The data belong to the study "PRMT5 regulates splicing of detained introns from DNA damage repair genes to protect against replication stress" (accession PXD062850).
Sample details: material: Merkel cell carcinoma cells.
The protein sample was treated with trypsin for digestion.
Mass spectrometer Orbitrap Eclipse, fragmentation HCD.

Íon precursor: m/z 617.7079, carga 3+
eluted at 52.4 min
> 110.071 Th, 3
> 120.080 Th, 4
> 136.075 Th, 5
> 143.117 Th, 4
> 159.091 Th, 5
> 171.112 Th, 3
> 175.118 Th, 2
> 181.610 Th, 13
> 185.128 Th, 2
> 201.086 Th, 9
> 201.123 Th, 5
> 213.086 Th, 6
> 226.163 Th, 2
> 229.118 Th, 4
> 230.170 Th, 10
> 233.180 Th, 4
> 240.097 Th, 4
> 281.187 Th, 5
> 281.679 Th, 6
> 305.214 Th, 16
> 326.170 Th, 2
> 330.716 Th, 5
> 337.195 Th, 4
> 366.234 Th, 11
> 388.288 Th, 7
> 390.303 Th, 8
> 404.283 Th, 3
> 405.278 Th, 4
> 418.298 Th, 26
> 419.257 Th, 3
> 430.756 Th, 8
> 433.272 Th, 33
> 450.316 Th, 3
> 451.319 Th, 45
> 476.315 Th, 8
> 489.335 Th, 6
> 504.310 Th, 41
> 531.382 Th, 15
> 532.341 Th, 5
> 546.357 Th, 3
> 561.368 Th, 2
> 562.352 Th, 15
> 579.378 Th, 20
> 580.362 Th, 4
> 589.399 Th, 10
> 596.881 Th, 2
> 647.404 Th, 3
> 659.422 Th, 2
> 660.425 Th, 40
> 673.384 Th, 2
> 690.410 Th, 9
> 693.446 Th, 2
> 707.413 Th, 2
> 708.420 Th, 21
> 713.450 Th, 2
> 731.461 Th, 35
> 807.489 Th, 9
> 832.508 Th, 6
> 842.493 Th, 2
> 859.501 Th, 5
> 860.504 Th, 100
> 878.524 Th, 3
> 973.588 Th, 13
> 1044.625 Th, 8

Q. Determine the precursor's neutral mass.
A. The m/z less the proton mass (1.00728), all multiplied by 3, is 1850.102 Da.

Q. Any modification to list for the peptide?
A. Yes, it is modified: a TMTpro tag on the N-terminus and a TMTpro tag on K11.

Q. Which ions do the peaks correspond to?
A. 451.32 y1 +K[TMTpro], 226.16 y1²⁺, 579.38 y2 +Q, 708.42 y3 +E, 807.49 y4 +V, 878.52 y5 +A, 418.30 b1 +[TMTpro]-I, 531.38 b2 +L, 660.43 b3 +E, 731.46 b4 +A, 860.50 b5 +E, 973.59 b6 +L, 1044.63 b7 +A, 561.37 y2-H2O, 562.35 y2-NH3, 281.68 y2-NH3²⁺, 690.41 y3-H2O, 713.45 b4-H2O, 842.49 b5-H2O, 390.30 a1, 832.51 a5, 143.12 internal AV-CO, 171.11 internal AV, 185.13 internal LA, 201.09 internal EA, 201.12 internal VE-CO, 229.12 internal VE, 305.21 intact tag

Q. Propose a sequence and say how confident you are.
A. [TMTpro]-ILEAELAVEQK[TMTpro] (secure)

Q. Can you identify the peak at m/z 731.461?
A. m/z: 731.461 | Ion: b4 | Description: the first 4 residues (ILEA), charge 1+

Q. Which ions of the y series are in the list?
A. y1, y2, y3, y4 and y5.